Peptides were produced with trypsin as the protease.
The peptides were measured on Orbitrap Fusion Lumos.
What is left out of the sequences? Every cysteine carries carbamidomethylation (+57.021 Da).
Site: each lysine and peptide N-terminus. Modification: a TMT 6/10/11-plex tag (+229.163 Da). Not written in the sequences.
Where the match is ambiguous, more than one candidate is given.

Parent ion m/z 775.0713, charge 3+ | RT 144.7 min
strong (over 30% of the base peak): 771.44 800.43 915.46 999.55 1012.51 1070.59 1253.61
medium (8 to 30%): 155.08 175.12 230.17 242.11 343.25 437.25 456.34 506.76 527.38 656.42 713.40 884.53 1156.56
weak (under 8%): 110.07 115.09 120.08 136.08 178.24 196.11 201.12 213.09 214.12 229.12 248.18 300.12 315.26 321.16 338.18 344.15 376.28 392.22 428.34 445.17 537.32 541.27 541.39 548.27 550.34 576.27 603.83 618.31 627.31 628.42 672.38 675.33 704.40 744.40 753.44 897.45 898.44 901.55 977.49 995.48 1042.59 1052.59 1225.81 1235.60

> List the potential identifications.
LLAEDLDAPGSPN(+0.98)SYIVYR
Assignment confidence: very strong, 99%

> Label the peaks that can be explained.
136.08 → immonium Y
155.08 → int. PG
175.12 → y1
201.12 → int. DL-CO
213.09 → int. PN(+0.98)
229.12 → int. DL
230.17 → intact tag
242.11 → int. PGS
300.12 → int. SPN(+0.98)
315.26 → a1
321.16 → y2-NH3
338.18 → y2
343.25 → b1
344.15 → int. DLD
428.34 → a2
437.25 → y3
456.34 → b2
506.76 → y8²⁺
527.38 → b3
541.27 → y9-H2O²⁺
550.34 → y4
576.27 → int. PN(+0.98)SYI
618.31 → y11-H2O²⁺
627.31 → y11²⁺
628.42 → a4
656.42 → b4
675.33 → int. PN(+0.98)SYIV
713.40 → y5
753.44 → b5-H2O
771.44 → b5
800.43 → y6
884.53 → b6
897.45 → y7-H2O
898.44 → y7-NH3
915.46 → y7
995.48 → y8-NH3
999.55 → b7
1012.51 → y8
1042.59 → a8
1052.59 → b8-H2O
1070.59 → b8
1156.56 → y10
1235.60 → y11-H2O
1253.61 → y11

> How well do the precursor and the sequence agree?
The error is -1.1 ppm, given a calculated m/z of 775.0722.